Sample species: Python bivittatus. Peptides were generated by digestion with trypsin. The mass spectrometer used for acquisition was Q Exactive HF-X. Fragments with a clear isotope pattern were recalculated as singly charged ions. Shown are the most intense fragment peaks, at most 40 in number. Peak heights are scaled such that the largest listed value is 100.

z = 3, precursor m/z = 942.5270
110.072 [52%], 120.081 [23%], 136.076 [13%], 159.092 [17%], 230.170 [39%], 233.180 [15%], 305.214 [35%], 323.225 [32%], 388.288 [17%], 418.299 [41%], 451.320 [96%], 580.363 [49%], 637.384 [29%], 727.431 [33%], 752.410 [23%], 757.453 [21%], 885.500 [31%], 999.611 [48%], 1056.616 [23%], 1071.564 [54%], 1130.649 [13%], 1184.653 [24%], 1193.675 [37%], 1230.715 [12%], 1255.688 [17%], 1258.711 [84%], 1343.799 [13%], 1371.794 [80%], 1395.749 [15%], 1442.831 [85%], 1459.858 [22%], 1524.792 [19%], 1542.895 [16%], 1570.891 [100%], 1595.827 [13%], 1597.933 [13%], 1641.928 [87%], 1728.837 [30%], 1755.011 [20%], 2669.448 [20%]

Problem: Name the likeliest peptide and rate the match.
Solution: [+304.2071]-K[+304.2071]FDMQLAQALGESAFEK[+304.2071]
Estimated confidence: confident, 99%
Not ruled out: nothing close

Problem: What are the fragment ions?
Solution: 451.320 -> y1+ +K[+304.2071] | 580.363 -> y2+ +E | 727.431 -> y3+ +F | 885.500 -> y5+ +SA | 1071.564 -> y7+ +GE | 1184.653 -> y8+ +L | 1255.688 -> y9+ +A | 999.611 -> b3+ +[+304.2071]-K[+304.2071]FD | 1130.649 -> b4+ +M | 1258.711 -> b5+ +Q | 1371.794 -> b6+ +L | 1442.831 -> b7+ +A | 1570.891 -> b8+ +Q | 1641.928 -> b9+ +A | 1755.011 -> b10+ +L | 1230.715 -> a5+ | 1343.799 -> a6+ | 1542.895 -> a8+ | 120.081 -> Imm-F | 305.214 -> intact tag

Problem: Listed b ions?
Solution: b3, b4, b5, b6, b7, b8, b9 and b10.

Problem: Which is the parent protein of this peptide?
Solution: Unconventional myosin-XVIIIb (MYO18B, A0A9F3QTZ1), residues 1190 to 1206.